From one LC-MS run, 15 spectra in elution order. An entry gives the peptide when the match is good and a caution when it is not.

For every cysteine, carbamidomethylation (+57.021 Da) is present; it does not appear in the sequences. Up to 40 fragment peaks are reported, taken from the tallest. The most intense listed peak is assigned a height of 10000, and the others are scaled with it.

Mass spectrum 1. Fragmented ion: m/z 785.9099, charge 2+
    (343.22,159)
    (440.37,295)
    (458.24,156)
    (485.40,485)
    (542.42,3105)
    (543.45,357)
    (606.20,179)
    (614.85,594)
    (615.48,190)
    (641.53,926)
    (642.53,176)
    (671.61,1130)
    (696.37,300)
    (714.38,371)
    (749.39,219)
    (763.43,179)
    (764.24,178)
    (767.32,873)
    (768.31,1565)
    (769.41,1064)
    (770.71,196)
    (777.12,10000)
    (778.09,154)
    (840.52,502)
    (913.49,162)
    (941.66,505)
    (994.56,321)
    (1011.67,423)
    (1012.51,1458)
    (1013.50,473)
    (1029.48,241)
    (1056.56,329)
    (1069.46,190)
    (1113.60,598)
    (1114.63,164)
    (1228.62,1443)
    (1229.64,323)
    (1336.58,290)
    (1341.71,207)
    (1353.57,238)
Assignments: 485.40 (y5); 542.42 (y6 +G); 641.53 (y7 +V); 840.52 (y9 +AQ); 941.66 (y10 +T); 1056.56 (y11 +D); 1113.60 (y12 +G); 1228.62 (y13 +D); 614.85 (y13(2+)); 1341.71 (y14 +I); 671.61 (y14(2+)); 343.22 (b3 +QTI); 458.24 (b4 +D); 1029.48 (b10); 1353.57 (b14); 440.37 (b4-H2O); 714.38 (b7-NH3); 1012.51 (b10-NH3); 1069.46 (b11-NH3); 1336.58 (b14-NH3); 777.12 (precursor-H2O(2+)); 543.45 (y6 iso1); 642.53 (y7 iso1); 1013.50 (b10-NH3 iso1); 1114.63 (y12 iso1); 1229.64 (y13 iso1)
Proposed peptides:
  QTIDGDTAQVGPGIAK (0.99)
Elemental formula: C66H111N19O25
Calculated mass: 1569.7999 Da
Backbone bonds with an ion: 10 of 15
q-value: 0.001
Residues whose order the peaks leave open: Q1-T2, A8-Q9, P12-I14, A15-K16

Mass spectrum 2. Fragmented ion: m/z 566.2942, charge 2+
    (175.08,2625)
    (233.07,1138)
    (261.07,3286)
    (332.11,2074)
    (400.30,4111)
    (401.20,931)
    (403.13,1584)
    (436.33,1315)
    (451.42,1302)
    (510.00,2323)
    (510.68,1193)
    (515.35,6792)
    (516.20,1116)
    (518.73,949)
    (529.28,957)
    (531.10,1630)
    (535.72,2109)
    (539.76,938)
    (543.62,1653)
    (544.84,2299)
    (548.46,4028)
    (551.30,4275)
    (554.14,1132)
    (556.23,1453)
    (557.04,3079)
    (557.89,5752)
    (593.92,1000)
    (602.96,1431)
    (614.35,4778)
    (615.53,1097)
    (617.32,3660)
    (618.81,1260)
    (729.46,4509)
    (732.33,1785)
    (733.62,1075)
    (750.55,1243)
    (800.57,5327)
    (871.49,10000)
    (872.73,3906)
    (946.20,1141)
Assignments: 175.08 (y1 +R); 400.30 (y3 +PQ); 515.35 (y4 +D); 614.35 (y5 +V); 729.46 (y6 +D); 800.57 (y7 +A); 871.49 (y8 +A); 436.33 (y8(2+)); 510.00 (y9(2+) +F); 261.07 (b2 +LF); 332.11 (b3 +A); 403.13 (b4 +A); 617.32 (b6 +DV); 732.33 (b7 +D); 233.07 (a2); 557.04 (precursor-H2O(2+)); 401.20 (y3 iso1); 516.20 (y4 iso1); 615.53 (y5 iso1)
Proposed peptides:
  LFAADVDPQR (0.99)
Elemental formula: C50H78N14O16
Calculated mass: 1130.5720 Da
Backbone bonds with an ion: 8 of 9
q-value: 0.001
Residues whose order the peaks leave open: P8-Q9

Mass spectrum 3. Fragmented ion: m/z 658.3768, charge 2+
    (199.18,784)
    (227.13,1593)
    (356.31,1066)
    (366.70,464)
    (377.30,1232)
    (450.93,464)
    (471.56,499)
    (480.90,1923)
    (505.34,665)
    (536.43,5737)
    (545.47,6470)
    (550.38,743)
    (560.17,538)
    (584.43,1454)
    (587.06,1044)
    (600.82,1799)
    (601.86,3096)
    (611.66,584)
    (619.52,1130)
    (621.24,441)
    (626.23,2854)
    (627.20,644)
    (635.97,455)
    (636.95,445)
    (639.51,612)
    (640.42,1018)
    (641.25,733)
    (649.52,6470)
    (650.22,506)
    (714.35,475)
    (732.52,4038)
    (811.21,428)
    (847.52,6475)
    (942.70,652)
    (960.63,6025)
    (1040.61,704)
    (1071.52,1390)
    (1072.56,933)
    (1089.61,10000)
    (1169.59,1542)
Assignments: 377.30 (y3 +TEK); 505.34 (y4 +K); 619.52 (y5 +N); 732.52 (y6 +L); 847.52 (y7 +D); 960.63 (y8 +I); 480.90 (y8(2+)); 1089.61 (y9 +E); 545.47 (y9(2+)); 601.86 (y10(2+) +I); 227.13 (b2 +II); 356.31 (b3 +E); 584.43 (b5 +ID); 1040.61 (b9); 1169.59 (b10 +E); 714.35 (y6-H2O); 942.70 (y8-H2O); 536.43 (y9-H2O(2+)); 199.18 (a2); 649.52 (precursor-H2O(2+))
Proposed peptides:
  IIEIDLNKTEK (0.99)
Elemental formula: C58H102N14O20
Calculated mass: 1314.7395 Da
Backbone bonds with an ion: 10 of 10
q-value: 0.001
Residues whose order the peaks leave open: none

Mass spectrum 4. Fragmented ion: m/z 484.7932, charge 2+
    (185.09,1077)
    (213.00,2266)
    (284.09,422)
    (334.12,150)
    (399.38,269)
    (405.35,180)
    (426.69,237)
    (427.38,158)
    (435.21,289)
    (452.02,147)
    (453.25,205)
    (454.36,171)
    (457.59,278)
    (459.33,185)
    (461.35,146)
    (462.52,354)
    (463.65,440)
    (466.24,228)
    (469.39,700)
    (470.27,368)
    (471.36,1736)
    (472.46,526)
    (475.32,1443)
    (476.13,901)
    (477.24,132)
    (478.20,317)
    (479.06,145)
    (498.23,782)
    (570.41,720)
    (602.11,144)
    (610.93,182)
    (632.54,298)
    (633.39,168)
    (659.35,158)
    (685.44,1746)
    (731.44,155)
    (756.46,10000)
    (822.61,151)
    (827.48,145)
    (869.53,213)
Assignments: 471.36 (y4); 570.41 (y5 +V); 685.44 (y6 +D); 756.46 (y7 +A); 869.53 (y8 +L); 435.21 (y8(2+)); 213.00 (b2 +VL); 284.09 (b3 +A); 399.38 (b4 +D); 498.23 (b5 +V); 453.25 (y4-H2O); 185.09 (a2); 475.32 (precursor-H2O(2+)); 472.46 (y4 iso1)
Proposed peptides:
  VLADVPNIK (0.99)
Elemental formula: C44H77N11O13
Calculated mass: 967.5702 Da
Backbone bonds with an ion: 5 of 8
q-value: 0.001
Residues whose order the peaks leave open: P6-K9

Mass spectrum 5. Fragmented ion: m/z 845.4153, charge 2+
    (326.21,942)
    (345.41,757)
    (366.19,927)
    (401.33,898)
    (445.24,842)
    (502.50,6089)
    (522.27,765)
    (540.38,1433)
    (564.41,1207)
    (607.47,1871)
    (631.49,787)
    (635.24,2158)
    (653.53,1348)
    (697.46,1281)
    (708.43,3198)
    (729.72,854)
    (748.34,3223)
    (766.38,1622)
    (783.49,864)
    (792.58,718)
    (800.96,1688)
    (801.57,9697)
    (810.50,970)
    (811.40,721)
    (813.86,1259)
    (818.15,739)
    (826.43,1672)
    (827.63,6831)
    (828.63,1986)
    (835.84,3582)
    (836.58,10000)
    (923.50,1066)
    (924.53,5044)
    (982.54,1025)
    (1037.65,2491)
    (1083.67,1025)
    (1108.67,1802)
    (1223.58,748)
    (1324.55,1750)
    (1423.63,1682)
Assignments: 607.47 (y5); 708.43 (y6 +T); 924.53 (y8 +SE); 1037.65 (y9 +I); 1108.67 (y10 +A); 1223.58 (y11 +D); 1324.55 (y12 +T); 1423.63 (y13 +V); 366.19 (b3 +EHV); 653.53 (b6 +TDA); 766.38 (b7 +I); 982.54 (b9 +SE); 1083.67 (b10 +T); 564.41 (b5-H2O); 635.24 (b6-H2O); 748.34 (b7-H2O); 836.58 (precursor-H2O(2+))
Proposed peptides:
  EHVTDAISETGFEVR (0.99)
Elemental formula: C72H112N20O27
Calculated mass: 1688.8006 Da
Backbone bonds with an ion: 8 of 14
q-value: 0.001
Residues whose order the peaks leave open: E1-H2, S8-E9, G11-R15

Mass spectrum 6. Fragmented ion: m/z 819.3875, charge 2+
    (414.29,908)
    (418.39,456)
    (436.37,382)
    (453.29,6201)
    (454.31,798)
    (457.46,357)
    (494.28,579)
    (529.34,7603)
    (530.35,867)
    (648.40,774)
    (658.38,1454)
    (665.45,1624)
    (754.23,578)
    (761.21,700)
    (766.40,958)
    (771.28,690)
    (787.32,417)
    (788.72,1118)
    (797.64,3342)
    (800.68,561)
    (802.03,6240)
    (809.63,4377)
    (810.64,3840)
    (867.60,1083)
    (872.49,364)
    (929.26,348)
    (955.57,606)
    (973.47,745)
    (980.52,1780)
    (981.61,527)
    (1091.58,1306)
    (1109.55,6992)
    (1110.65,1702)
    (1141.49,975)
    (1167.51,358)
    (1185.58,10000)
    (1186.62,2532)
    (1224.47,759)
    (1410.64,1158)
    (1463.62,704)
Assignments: 453.29 (y3 +FMR); 665.45 (y5 +PD); 766.40 (y6 +T); 867.60 (y7 +T); 980.52 (y8 +L); 1109.55 (y9 +E); 1224.47 (y10 +D); 1410.64 (y12 +GE); 414.29 (b4); 529.34 (b5 +D); 658.38 (b6 +E); 771.28 (b7 +L); 872.49 (b8 +T); 973.47 (b9 +T); 1185.58 (b11 +PD); 1463.62 (b13 +FM); 436.37 (y3-NH3); 648.40 (y5-NH3); 1091.58 (y9-H2O); 955.57 (b9-H2O); 1167.51 (b11-H2O); 454.31 (y3 iso1); 530.35 (b5 iso1); 981.61 (y8 iso1); 1110.65 (y9 iso1); 1186.62 (b11 iso1)
Proposed peptides:
  ARGEDELTTPDFMR (0.99)
Elemental formula: C68H108N20O25S
Calculated mass: 1636.7515 Da
Backbone bonds with an ion: 9 of 13
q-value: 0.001
Residues whose order the peaks leave open: A1-R2, G3-E4, P10-D11, F12-M13

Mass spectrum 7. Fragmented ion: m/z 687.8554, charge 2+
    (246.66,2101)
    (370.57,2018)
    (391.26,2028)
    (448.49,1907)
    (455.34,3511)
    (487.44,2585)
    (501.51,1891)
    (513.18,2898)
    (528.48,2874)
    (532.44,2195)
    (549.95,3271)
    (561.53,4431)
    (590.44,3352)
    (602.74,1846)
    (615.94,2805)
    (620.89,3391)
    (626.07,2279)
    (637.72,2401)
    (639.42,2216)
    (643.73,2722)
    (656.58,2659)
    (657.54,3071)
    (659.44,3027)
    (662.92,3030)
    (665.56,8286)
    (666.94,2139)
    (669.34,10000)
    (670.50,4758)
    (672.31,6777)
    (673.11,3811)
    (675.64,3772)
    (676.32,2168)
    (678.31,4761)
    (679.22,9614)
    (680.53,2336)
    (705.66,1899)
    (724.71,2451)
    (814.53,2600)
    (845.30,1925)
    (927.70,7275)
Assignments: 561.53 (y5); 927.70 (y9); 549.95 (y11(2+) +GN); 814.53 (b8); 528.48 (b5-NH3); 448.49 (y4 or b4); 679.22 (precursor-H2O(2+))
Proposed peptides:
  FEGNPLGVISDAR (0.90)
Elemental formula: C60H95N17O20
Calculated mass: 1373.6939 Da
Backbone bonds with an ion: 3 of 12
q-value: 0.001
Residues whose order the peaks leave open: F1-E2, G3-N4, P5-V8, I9-R13

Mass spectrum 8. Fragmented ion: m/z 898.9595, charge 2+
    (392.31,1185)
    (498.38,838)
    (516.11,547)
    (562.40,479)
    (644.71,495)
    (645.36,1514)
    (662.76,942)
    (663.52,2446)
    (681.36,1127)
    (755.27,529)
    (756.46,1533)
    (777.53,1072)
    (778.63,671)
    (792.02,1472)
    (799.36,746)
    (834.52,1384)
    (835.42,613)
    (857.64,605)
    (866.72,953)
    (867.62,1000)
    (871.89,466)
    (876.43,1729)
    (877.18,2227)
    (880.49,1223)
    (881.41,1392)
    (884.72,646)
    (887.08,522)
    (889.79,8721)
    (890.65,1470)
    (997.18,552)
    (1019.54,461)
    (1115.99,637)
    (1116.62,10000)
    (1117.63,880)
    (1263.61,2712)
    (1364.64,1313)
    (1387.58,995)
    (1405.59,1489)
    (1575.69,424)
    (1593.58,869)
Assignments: 392.31 (y4); 562.40 (y6 +AV); 777.53 (y8 +SQ); 834.52 (y9 +G); 1019.54 (y11 +GQ); 1116.62 (y12 +P); 1263.61 (y13 +F); 1364.64 (y14 +T); 756.46 (y15(2+) +F); 792.02 (y16(2+) +A); 681.36 (b6); 1405.59 (b14); 1593.58 (b16 +GM); 516.11 (b5-H2O); 663.52 (b6-H2O); 1387.58 (b14-H2O); 1575.69 (b16-H2O); 889.79 (precursor-H2O(2+)); 778.63 (y8 iso1); 1117.63 (y12 iso1)
Proposed peptides:
  TIAFTFPGQGSQAVGMGK (0.99)
Elemental formula: C80H125N21O24S
Calculated mass: 1795.8927 Da
Backbone bonds with an ion: 11 of 17
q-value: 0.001
Residues whose order the peaks leave open: T1-I2, G8-Q9, S11-Q12, A13-V14, G15-M16, G17-K18

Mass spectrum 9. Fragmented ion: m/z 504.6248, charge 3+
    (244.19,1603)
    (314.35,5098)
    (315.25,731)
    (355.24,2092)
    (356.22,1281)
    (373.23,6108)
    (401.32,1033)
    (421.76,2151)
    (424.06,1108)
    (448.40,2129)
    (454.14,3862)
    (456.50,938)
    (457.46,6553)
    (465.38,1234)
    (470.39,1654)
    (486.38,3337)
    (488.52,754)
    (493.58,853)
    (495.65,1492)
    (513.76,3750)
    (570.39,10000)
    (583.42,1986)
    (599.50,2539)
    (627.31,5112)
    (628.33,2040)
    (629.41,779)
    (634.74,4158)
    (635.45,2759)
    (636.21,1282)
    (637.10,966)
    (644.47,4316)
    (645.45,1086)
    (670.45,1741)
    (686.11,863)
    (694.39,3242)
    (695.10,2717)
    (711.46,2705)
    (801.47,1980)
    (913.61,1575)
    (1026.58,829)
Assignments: 244.19 (y2 +PK); 373.23 (y3 +E); 486.38 (y4 +L); 599.50 (y5 +L); 670.45 (y6 +A); 801.47 (y7 +M); 401.32 (y7(2+)); 465.38 (y8(2+) +Q); 470.39 (b4); 583.42 (b5 +L); 711.46 (b6 +Q); 421.76 (b7(2+) +M); 913.61 (b8 +A); 457.46 (b8(2+)); 1026.58 (b9 +L); 513.76 (b9(2+)); 570.39 (b10(2+) +L); 634.74 (b11(2+) +E); 355.24 (y3-H2O); 456.50 (y8-H2O(2+)); 448.40 (b8-H2O(2+))
Proposed peptides:
  RAEILQMALLEPK (0.99)
Elemental formula: C67H118N18O19S
Calculated mass: 1510.8541 Da
Backbone bonds with an ion: 8 of 12
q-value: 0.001
Residues whose order the peaks leave open: R1-I4, P12-K13

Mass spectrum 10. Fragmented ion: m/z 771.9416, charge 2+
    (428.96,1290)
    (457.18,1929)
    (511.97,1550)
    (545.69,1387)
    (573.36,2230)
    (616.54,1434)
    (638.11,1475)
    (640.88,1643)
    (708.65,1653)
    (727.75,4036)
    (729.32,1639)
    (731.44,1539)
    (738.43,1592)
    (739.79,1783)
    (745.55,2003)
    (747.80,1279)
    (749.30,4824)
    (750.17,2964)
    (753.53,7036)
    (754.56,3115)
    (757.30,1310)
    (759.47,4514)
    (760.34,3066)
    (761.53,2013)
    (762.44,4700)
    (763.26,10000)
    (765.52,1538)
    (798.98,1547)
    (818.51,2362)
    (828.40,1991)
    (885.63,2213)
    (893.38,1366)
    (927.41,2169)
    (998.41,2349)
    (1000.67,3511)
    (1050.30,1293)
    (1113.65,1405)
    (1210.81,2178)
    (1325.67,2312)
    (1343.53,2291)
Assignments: 616.54 (y6); 885.63 (y9 +AVV); 1000.67 (y10 +D); 1113.65 (y11 +L); 1343.53 (y13 +TE); 729.32 (b7); 828.40 (b8 +V); 927.41 (b9 +V); 998.41 (b10 +A); 1210.81 (b12 +LV); 1325.67 (b13 +D); 763.26 (precursor-H2O(2+))
Proposed peptides:
  AKTELDAVVALVDAK (0.99)
Elemental formula: C68H119N17O23
Calculated mass: 1541.8665 Da
Backbone bonds with an ion: 10 of 14
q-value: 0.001
Residues whose order the peaks leave open: A1-K2, T3-E4, L11-V12, A14-K15

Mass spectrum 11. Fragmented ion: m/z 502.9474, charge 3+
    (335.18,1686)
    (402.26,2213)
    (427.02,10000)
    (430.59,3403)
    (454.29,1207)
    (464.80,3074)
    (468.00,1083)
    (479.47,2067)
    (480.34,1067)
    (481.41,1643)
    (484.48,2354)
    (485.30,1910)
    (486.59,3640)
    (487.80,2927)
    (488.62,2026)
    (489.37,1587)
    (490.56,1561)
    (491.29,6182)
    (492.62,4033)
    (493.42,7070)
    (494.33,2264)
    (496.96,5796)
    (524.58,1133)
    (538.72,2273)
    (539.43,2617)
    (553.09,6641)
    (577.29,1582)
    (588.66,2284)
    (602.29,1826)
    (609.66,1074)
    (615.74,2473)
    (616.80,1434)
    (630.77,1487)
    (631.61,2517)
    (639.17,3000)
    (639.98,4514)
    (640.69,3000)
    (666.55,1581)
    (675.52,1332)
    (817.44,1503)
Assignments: 577.29 (y5); 817.44 (b8); 539.43 (b10(2+) +LF); 496.96 (precursor-H2O(3+))
Proposed peptides:
  IVVYDGIGLFASPR (0.60)

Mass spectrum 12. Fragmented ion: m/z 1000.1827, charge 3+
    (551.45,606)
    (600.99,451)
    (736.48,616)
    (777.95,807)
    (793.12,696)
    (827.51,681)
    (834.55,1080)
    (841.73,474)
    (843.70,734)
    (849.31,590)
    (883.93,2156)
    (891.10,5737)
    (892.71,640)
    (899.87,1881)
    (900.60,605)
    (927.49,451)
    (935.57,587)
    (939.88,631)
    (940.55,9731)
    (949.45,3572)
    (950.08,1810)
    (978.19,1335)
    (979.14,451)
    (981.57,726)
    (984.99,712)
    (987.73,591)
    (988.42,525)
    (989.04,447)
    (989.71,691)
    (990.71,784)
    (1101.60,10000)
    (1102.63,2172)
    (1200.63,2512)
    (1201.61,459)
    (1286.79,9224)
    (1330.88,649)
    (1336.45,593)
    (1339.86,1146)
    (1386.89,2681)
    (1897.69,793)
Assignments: 1101.60 (y11); 551.45 (y11(2+)); 1200.63 (y12 +V); 600.99 (y12(2+)); 1286.79 (y24(2+)); 1336.45 (y25(2+) +V); 1386.89 (y26(2+) +T); 899.87 (b16(2+)); 1897.69 (b17 +V); 949.45 (b17(2+)); 1339.86 (b25(2+)); 827.51 (y16-H2O(2+)); 834.55 (b15-H2O(2+)); 940.55 (b17-H2O(2+)); 989.04 (b18-H2O(2+)); 1102.63 (y11 iso1); 1201.61 (y12 iso1)
Proposed peptides:
  IITVPTFVM(ox)HGDDDQIVPIADSALLSSK (0.90)
Elemental formula: C133H216N32O44S
Calculated mass: 2997.5369 Da
Backbone bonds with an ion: 6 of 27
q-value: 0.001
Residues whose order the peaks leave open: P5-I16, P18-L25, S26-K28

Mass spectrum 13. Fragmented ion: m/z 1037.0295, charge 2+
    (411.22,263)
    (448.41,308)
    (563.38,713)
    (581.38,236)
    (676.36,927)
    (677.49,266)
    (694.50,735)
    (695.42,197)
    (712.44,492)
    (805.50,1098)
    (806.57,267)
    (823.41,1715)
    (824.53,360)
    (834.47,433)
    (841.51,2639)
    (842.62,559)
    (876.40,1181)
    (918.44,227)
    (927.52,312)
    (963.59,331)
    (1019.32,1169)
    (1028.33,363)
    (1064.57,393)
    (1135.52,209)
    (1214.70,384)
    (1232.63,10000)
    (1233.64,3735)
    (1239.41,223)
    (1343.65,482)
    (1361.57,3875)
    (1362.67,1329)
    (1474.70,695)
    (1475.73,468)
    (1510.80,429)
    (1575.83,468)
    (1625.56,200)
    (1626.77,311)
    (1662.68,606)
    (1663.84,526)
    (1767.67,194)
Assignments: 448.41 (y4); 563.38 (y5 +D); 676.36 (y6 +I); 834.47 (y8 +SA); 963.59 (y9 +E); 1064.57 (y10 +T); 1135.52 (y11 +A); 1232.63 (y12 +P); 1361.57 (y13 +E); 1474.70 (y14 +L); 1575.83 (y15 +T); 411.22 (b4); 712.44 (b7 +STL); 841.51 (b8 +E); 1510.80 (b15); 1214.70 (y12-H2O); 1343.65 (y13-H2O); 581.38 (b6-H2O); 694.50 (b7-H2O); 823.41 (b8-H2O); 677.49 (y6 iso1); 824.53 (b8-H2O iso1); 842.62 (b8 iso1); 1233.64 (y12 iso1); 1362.67 (y13 iso1); 1475.73 (y14 iso1)
Proposed peptides:
  SPLLSTLEPATESAIDAAMR (0.99)
Elemental formula: C88H149N23O32S
Calculated mass: 2072.0460 Da
Backbone bonds with an ion: 12 of 19
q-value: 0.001
Residues whose order the peaks leave open: S1-L4, S13-A14, A17-R20

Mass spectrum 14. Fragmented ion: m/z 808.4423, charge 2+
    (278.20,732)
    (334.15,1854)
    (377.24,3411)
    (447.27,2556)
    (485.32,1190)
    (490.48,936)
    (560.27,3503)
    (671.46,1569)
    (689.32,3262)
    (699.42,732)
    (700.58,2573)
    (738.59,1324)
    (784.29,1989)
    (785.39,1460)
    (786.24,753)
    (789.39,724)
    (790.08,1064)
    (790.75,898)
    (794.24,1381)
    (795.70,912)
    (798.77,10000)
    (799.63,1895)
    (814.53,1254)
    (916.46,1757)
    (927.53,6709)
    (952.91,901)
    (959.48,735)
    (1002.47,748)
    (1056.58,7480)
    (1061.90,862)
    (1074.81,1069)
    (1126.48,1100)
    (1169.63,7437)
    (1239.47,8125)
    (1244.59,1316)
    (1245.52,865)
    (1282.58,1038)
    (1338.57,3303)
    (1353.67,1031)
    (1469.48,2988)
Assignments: 278.20 (y2 +MK); 377.24 (y3 +V); 490.48 (y4 +I); 700.58 (y6 +PL); 814.53 (y7 +N); 927.53 (y8 +I); 1056.58 (y9 +E); 1169.63 (y10 +L); 1353.67 (y12 +AL); 334.15 (b3 +DM(ox)A); 447.27 (b4 +L); 560.27 (b5 +L); 689.32 (b6 +E); 916.46 (b8 +IN); 1126.48 (b10 +PL); 1239.47 (b11 +I); 1338.57 (b12 +V); 784.29 (b7-H2O)
Proposed peptides:
  DM(ox)ALLEINPLIVMK (0.99)
Elemental formula: C72H126N16O21S2
Calculated mass: 1614.8725 Da
Backbone bonds with an ion: 10 of 13
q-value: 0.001
Residues whose order the peaks leave open: D1-M2, P9-L10, M13-K14

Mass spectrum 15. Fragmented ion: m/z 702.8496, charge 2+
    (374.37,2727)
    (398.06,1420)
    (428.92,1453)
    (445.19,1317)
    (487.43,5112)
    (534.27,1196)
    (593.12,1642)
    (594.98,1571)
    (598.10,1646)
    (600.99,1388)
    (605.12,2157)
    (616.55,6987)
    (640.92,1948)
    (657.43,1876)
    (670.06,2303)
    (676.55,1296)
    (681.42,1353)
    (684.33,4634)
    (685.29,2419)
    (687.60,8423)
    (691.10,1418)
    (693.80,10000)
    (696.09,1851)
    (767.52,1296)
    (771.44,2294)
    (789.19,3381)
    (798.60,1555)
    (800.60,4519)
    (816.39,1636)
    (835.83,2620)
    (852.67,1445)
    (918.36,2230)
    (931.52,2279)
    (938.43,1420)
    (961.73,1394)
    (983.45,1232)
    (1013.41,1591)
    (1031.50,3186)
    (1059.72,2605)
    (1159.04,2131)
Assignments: 374.37 (y3 +QAR); 487.43 (y4 +L); 616.55 (y5 +E); 687.60 (y6 +A); 800.60 (y7 +L); 931.52 (y8 +M); 1059.72 (y9 +Q); 594.98 (y10(2+) +E); 605.12 (b5); 789.19 (b7 +LA); 918.36 (b8 +E); 1031.50 (b9 +L); 771.44 (b7-H2O); 1013.41 (b9-H2O); 693.80 (precursor-H2O(2+))
Proposed peptides:
  TDEQMLAELQAR (0.99)
Elemental formula: C57H97N17O22S
Calculated mass: 1403.6715 Da
Backbone bonds with an ion: 8 of 11
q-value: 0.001
Residues whose order the peaks leave open: T1-D2, Q10-R12

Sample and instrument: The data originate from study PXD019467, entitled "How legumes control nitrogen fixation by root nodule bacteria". The origin of the sample is Rhizobium johnstonii 3841. The study compares the proteome of Rhizobium leguminosarum bv. viciae 3841 bacteroids isolated from pea root nodules with free-living cells, to support building a core metabolic model of bacteroid metabolism. Unlabelled bacteroids were mixed with 15N-labelled free-living cells in equal protein amounts (three replicates), separated by SDS-PAGE into gel slices, and each slice was analysed by LC-MS/MS. Bacteroids (Percoll-purified from pea nodules) mixed 1:1 by protein with 15N-labelled AMS-succinate cultures; methanol-chloroform precipitation, SDS-PAGE, 12-15 gel slices, in-gel trypsin digestion; nanoAcquity C18 nanoLC, LTQ-Orbitrap, top-5 CID data-dependent. Recorded for this sample: strain: 3841; material: bacterial cells (nodule bacteroids mixed with free-living cells); mix: unlabelled pea nodule bacteroids vs 15N-labelled free-living cells (AMS with succinate). Digested with trypsin. Acquisition details: instrument LTQ Orbitrap, fragmentation CID. Low-resolution MS/MS; allow 0.5 m/z on fragment masses.